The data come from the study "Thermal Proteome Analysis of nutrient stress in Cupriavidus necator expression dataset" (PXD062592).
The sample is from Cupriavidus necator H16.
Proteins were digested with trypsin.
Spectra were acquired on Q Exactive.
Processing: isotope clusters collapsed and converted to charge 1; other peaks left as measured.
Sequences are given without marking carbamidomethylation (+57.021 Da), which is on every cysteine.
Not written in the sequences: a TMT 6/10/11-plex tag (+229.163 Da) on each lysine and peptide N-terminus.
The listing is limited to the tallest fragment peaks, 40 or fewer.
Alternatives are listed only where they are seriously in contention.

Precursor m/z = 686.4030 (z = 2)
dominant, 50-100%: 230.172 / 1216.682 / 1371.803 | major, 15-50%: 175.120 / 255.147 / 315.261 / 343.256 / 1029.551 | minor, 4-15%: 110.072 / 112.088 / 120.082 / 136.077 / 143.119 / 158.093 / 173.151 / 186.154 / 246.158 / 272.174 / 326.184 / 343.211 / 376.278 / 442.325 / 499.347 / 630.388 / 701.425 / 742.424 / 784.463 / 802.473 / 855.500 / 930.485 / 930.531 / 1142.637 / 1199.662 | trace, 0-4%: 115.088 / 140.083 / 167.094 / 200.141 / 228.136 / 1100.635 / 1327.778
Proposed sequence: IVGMATAGVAPR
Reliability: almost certain, 99%
PTMs: only the fixed ones; Elemental formula: C57[13C]4H107N16[15N]O16S; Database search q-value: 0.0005; Neutral mass: 1370.791 Da; Stretches of unproven order: A7-G8
Peak labels:
ion	m/z
y1	175.120
y2	272.174
y3	343.211
y8	742.424
y10	930.485
y11	1029.551
b1	343.256
b2	442.325
b3	499.347
b4	630.388
b5	701.425
b6	802.473
b8	930.531
b10	1100.635
y1-NH3	158.093
y2-NH3	255.147
y3-NH3	326.184
b6-H2O	784.463
b7-H2O	855.500
a1	315.261
prec	1371.803
int AGV	228.136
imm. R-NH3	112.088
whole tag	230.172